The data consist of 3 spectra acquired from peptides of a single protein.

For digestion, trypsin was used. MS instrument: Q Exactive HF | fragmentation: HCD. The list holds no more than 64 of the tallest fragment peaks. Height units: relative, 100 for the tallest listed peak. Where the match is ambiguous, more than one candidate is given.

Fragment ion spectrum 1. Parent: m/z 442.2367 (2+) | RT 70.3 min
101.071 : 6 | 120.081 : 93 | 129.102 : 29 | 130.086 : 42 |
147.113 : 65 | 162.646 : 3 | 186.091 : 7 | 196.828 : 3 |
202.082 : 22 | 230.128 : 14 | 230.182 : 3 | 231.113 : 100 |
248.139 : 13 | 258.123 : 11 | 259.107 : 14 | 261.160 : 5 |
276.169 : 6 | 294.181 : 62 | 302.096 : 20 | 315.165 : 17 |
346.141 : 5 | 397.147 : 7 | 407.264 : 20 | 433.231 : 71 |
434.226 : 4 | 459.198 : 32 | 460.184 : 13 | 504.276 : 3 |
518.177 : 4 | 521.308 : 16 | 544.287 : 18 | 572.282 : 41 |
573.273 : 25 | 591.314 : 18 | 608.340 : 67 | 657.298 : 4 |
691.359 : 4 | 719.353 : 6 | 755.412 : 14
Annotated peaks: 147.113 y1 +K, 294.181 y2 +F, 407.264 y3 +L, 521.308 y4 +N, 261.160 y4++, 608.340 y5 +S, 755.412 y6 +F, 129.102 y1-H2O, 130.086 y1-NH3, 276.169 y2-H2O, 504.276 y4-NH3, 591.314 y5-NH3, 258.123 b2-H2O, 259.107 b2-NH3, 346.141 b3-NH3, 459.198 b4-H2O, 460.184 b4-NH3, 572.282 b5-H2O, 573.273 b5-NH3, 719.353 b6-H2O, 101.071 a1, 248.139 a2, 433.231 parent-H2O++, 202.082 int SN, 315.165 int SNL, 120.081 imm(F)
Call: QFSNLFK [firm]

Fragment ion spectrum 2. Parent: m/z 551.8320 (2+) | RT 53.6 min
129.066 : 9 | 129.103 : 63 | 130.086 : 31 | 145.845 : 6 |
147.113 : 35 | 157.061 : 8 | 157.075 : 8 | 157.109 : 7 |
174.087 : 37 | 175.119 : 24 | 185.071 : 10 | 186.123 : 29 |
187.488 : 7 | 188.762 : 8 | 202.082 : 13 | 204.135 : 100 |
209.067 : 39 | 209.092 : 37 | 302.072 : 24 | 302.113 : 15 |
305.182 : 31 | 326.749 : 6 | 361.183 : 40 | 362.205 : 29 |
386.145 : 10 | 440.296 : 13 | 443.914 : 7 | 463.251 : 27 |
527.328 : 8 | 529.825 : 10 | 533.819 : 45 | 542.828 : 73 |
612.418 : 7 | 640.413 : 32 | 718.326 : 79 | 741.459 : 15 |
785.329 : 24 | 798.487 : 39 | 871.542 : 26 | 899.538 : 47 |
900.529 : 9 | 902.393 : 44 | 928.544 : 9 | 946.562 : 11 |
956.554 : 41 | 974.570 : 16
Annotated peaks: 147.113 y1 +K, 204.135 y2 +G, 305.182 y3 +T, 362.205 y4 +G, 463.251 y5 +T, 946.562 y10, 440.296 b4, 527.328 b5 +S, 640.413 b6 +L, 741.459 b7 +T, 798.487 b8 +G, 899.538 b9 +T, 956.554 b10 +G, 129.103 y1-H2O, 130.086 y1-NH3, 186.123 y2-H2O, 928.544 y10-H2O, 612.418 a6, 542.828 parent-H2O++
Call: RLGISLTGTGK [firm]

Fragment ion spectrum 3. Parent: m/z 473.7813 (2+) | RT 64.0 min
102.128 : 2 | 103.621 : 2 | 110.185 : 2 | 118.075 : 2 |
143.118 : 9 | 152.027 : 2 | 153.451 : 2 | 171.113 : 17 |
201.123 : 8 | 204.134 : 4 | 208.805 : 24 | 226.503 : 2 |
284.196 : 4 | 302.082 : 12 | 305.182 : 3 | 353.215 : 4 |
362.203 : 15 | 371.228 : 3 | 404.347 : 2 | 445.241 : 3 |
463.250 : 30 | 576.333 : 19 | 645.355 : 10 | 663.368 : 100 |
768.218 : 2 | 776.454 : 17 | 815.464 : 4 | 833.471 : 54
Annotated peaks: 204.134 y2 +GK, 305.182 y3 +T, 362.203 y4 +G, 463.250 y5 +T, 576.333 y6 +L, 663.368 y7 +S, 776.454 y8 +I, 833.471 y9 +G, 171.113 b2 +LG, 284.196 b3 +I, 371.228 b4 +S, 445.241 y5-H2O, 645.355 y7-H2O, 815.464 y9-H2O, 353.215 b4-H2O, 143.118 a2, 201.123 int IS
Call: LGISLTGTGK [firm]

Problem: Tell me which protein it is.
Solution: Small ribosomal subunit protein uS4 (rpsD, A0A3S6QNI3, Liquorilactobacillus hordei).

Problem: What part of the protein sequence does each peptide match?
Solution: RLGISLTGTGK (14-24), LGISLTGTGK (15-24), QFSNLFK (67-73).

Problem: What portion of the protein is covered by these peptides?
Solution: Out of 202 residues, 18; that is 9%.